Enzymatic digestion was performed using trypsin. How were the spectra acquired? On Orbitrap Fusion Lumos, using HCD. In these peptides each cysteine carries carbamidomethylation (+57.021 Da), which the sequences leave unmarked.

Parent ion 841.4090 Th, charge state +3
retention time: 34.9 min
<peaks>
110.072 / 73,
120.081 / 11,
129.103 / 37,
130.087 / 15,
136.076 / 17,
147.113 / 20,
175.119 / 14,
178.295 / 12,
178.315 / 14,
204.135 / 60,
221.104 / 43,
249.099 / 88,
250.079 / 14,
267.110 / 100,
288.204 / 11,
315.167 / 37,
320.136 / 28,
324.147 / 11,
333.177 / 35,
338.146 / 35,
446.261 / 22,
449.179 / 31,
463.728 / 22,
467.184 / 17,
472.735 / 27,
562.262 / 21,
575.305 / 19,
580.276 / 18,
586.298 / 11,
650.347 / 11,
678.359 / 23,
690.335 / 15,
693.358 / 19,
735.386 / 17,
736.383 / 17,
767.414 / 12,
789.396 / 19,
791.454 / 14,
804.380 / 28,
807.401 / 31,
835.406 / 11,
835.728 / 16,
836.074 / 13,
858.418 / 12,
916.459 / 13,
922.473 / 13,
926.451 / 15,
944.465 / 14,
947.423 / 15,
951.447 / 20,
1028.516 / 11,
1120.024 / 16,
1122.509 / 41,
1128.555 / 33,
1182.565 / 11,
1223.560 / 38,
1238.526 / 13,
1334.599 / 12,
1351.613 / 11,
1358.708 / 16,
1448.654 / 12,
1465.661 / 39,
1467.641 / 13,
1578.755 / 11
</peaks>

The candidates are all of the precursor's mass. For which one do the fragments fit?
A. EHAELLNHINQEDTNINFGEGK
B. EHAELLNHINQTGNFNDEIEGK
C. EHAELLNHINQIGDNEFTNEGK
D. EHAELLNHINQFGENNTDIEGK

Answer: B (EHAELLNHINQTGNFNDEIEGK). Series b and y, matched ions: 19 for A, 25 for B, 20 for C and 20 for D.

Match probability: 0.90
Peak labels: 110.072 H immonium | 120.081 F immonium | 129.103 y1-H2O+ | 130.087 y1-NH3+ | 147.113 y1+ | 204.135 y2+ | 249.099 b2-H2O+ | 267.110 b2+ | 315.167 y3-H2O+ | 320.136 b3-H2O+ | 333.177 y3+ | 338.146 b3+ | 446.261 y4+ | 449.179 b4-H2O+ | 463.728 b8-H2O++ | 467.184 b4+ | 472.735 b8++ | 562.262 b5-H2O+ | 575.305 y5+ | 580.276 b5+ | 586.298 b10++ | 690.335 y6+ | 693.358 b6+ | 789.396 b7-H2O+ | 804.380 y7+ | 807.401 b7+ | 835.406 precursor-H2O+++ | 835.728 precursor-NH3+++ | 858.418 y15++ | 926.451 b8-H2O+ | 944.465 b8+ | 951.447 y8+ | 1028.516 y18++ | 1120.024 y20-NH3++ | 1122.509 y10+ | 1128.555 y20++ | 1223.560 y11+ | 1334.599 y12-NH3+ | 1351.613 y12+ | 1448.654 y13-NH3+ | 1465.661 y13+ | 1578.755 y14+